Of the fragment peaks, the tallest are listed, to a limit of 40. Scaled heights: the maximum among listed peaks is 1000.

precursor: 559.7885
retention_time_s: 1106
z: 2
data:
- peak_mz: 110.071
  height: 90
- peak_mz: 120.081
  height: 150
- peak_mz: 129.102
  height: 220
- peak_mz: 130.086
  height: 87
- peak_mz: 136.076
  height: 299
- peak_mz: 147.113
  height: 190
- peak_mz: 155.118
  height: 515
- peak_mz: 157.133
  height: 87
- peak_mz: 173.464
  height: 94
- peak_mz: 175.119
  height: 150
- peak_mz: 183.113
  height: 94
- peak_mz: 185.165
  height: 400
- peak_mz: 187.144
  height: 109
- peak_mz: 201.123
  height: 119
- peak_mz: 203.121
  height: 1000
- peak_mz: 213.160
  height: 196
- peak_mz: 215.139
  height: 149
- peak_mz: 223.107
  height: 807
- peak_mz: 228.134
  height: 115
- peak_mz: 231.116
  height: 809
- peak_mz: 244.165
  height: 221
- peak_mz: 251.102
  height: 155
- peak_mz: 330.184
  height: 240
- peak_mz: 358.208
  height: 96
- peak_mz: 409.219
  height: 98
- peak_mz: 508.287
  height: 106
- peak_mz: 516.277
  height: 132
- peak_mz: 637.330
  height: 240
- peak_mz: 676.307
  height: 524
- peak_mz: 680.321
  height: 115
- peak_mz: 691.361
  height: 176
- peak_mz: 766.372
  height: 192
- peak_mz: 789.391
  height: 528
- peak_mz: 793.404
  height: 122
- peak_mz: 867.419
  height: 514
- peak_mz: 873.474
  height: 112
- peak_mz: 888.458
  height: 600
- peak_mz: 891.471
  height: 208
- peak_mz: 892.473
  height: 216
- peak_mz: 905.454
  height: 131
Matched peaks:
147.11,y1
244.17,y2
358.21,y3
516.28,y5
676.31,y6
789.39,y7
888.46,y8
231.12,b2
330.18,b3
129.10,y1-H2O
130.09,y1-NH3
203.12,a2
185.17,internal VI-CO
213.16,internal VI
Likeliest peptide: VMVIC[Carbamidomethyl]SANPK
Confidence: 99%
Other contenders: -
Formula: C47H83N13O14S2; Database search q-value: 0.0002; Order not fixed by the main ion series: V1-M2, S6-A7

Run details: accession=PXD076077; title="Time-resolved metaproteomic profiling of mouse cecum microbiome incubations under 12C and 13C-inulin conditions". Digestion was done with trypsin. Instrument: Orbitrap Fusion (fragmentation by HCD).